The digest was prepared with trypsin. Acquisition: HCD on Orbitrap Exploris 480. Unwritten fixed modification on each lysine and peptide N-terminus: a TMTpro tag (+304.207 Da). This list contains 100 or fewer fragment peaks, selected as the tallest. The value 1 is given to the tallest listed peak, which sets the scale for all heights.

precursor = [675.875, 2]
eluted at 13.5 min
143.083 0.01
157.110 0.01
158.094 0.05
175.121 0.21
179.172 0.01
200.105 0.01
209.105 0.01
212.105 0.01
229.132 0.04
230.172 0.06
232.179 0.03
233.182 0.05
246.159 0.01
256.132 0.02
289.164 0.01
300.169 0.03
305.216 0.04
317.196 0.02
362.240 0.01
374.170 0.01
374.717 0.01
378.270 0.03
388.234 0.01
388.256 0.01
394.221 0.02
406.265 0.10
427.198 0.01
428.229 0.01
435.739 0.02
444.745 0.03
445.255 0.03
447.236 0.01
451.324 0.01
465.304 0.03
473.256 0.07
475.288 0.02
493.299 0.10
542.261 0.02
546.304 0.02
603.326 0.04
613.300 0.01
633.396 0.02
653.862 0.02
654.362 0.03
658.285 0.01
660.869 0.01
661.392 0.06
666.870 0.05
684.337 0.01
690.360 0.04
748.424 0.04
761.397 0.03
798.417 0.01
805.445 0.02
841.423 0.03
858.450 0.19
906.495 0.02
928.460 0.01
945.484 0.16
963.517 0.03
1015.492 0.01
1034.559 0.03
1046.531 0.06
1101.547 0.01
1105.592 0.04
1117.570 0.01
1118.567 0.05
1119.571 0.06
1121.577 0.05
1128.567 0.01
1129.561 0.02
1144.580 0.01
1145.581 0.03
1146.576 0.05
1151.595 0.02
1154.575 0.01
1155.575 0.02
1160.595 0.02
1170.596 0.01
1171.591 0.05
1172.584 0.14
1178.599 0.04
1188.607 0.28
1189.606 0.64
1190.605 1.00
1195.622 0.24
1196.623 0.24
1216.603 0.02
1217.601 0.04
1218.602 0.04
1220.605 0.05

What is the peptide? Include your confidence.
TSPASGTGAAAR, secure, 99%

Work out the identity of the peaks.
y1-H2O = 157.11, y1-NH3 = 158.09, y1 = 175.12, internal GAA = 200.11, y2-NH3 = 229.13, y2 = 246.16, internal SPA = 256.13, y3-NH3 = 300.17, intact tag = 305.22, y3 = 317.20, a1 = 378.27, y4 = 388.23, b1 = 406.27, y5-NH3 = 428.23, y5 = 445.26, a2 = 465.30, b2-H2O = 475.29, b2 = 493.30, y6 = 546.30, y7 = 603.33, a4 = 633.40, b4 = 661.39, prec-H2O²⁺ = 666.87, y8 = 690.36, b5 = 748.42, y9 = 761.40, b6 = 805.45, y10-NH3 = 841.42, y10 = 858.45, b7 = 906.50, y11-NH3 = 928.46, y11 = 945.48, b8 = 963.52, b9 = 1034.56, b10 = 1105.59

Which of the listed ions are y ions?
y1, y2, y3, y4, y5, y6, y7, y8, y9, y10 and y11.

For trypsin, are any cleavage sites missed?
There are none.

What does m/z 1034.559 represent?
m/z 1034.559 is b9: the first 9 residues (TSPASGTGA), charge 1+.

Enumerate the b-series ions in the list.
b1, b2, b4, b5, b6, b7, b8, b9 and b10.